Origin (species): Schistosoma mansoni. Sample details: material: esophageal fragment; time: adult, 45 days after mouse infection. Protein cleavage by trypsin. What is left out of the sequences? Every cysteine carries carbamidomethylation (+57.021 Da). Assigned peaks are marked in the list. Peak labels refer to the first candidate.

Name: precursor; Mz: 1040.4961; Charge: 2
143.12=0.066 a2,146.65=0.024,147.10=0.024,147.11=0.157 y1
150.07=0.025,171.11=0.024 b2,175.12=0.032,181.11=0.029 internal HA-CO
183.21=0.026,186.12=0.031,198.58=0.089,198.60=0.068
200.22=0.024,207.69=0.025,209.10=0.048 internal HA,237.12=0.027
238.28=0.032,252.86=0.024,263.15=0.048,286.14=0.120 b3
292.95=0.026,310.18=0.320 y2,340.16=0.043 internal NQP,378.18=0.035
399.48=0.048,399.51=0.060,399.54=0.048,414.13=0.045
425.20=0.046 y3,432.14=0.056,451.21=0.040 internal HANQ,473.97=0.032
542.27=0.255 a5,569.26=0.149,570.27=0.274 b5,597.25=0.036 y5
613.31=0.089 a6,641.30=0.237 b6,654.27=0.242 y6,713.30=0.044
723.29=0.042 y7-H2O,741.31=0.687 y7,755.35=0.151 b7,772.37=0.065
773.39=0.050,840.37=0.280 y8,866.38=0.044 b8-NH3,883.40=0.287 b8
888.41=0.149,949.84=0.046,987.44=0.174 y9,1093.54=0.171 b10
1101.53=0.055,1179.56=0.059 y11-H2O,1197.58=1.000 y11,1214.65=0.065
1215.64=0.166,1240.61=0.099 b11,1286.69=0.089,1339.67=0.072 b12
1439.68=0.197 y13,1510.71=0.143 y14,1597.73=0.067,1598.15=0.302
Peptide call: GIDFHANQPLFVSGGDDYK, 99%
Monoisotopic mass: 2078.9698 Da | Explained intensity: 72% | Backbone bonds with an ion: 14 of 18 | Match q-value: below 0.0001 | Protein match: Coatomer subunit alpha (A0A5K4F234) | Protein positions: 58-76 | Species: Schistosoma mansoni | Observed mass: 2078.978 Da